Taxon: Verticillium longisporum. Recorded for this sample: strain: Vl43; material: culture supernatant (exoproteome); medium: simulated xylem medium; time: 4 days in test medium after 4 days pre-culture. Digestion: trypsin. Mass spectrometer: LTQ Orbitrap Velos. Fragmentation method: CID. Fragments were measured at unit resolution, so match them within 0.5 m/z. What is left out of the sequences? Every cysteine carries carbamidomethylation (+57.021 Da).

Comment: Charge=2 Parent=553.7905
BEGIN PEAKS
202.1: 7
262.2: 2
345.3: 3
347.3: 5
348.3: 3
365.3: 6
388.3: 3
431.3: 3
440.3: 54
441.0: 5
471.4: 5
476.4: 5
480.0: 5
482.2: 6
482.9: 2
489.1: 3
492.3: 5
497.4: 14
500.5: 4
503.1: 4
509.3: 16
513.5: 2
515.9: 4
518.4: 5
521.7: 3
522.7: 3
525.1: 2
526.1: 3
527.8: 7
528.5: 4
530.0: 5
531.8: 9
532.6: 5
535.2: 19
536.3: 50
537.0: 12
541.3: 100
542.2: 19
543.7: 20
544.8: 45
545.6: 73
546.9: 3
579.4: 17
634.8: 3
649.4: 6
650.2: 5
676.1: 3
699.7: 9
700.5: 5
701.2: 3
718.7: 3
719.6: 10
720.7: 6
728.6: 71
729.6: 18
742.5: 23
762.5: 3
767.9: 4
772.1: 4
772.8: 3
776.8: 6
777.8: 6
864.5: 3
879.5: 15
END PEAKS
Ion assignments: y(3) (345.3) | b(3)-H2O (347.3) | b(3) (365.3) | y(7)++ (440.3) | y(4) (492.3) | y(8)++ (497.4) | precursor-H2O++ (544.8) | y(5) (579.4) | y(6) (742.5) | b(6) (762.5) | y(7) (879.5)
Top candidate: INHYSFGIR
Assignment confidence: secure, 99%
Molecular formula: C51H75N15O13
Monoisotopic mass: 1105.5669 Da
Cleavages seen: 6 of 8
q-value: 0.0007
Measured neutral mass: 1105.566 Da
Cleavage: one end was not made by the enzyme